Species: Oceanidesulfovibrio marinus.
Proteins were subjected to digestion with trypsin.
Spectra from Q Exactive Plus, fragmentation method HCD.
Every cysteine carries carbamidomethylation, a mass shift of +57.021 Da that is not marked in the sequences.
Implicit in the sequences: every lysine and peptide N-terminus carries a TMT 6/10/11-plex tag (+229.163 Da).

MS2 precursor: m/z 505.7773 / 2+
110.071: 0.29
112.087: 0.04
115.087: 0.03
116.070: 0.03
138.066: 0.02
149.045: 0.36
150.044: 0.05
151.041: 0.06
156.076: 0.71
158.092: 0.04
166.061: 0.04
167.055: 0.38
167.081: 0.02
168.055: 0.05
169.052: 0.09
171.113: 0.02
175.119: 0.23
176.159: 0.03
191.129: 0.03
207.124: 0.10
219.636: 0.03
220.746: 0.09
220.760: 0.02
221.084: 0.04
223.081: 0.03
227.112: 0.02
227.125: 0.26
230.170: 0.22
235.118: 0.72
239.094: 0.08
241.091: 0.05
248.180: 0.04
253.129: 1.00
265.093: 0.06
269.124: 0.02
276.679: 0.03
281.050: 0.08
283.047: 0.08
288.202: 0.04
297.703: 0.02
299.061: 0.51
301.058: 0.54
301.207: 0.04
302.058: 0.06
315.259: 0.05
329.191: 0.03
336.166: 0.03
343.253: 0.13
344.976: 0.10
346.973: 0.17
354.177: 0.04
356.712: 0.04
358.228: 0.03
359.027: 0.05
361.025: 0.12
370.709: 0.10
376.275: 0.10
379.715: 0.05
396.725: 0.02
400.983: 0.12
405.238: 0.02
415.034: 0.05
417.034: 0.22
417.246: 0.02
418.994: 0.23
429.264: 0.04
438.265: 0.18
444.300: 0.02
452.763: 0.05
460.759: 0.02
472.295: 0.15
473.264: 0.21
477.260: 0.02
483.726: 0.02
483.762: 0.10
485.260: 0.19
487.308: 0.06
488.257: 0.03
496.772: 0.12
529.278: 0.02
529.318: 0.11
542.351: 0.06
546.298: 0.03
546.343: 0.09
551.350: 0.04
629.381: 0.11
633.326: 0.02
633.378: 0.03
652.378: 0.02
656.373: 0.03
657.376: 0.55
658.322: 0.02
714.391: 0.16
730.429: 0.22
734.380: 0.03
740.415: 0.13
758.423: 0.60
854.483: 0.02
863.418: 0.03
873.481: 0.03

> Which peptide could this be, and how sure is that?
  LEGQTPH, 98%

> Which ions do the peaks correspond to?
110.071 imm. H | 138.066 y1-H2O | 156.076 y1 | 230.170 intact tag | 235.118 y2-H2O | 253.129 y2 | 315.259 a1 | 336.166 y3-H2O | 343.253 b1 | 354.177 y3 | 444.300 a2 | 472.295 b2 | 496.772 precursor-H2O++ | 529.318 b3 | 629.381 a4 | 657.376 b4 | 730.429 a5 | 740.415 b5-H2O | 758.423 b5

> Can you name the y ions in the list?
y1, y2 and y3.

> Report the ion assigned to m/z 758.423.
The peak at m/z 758.423 is the ion b5, which here means the first 5 residues (LEGQT), charge 1+.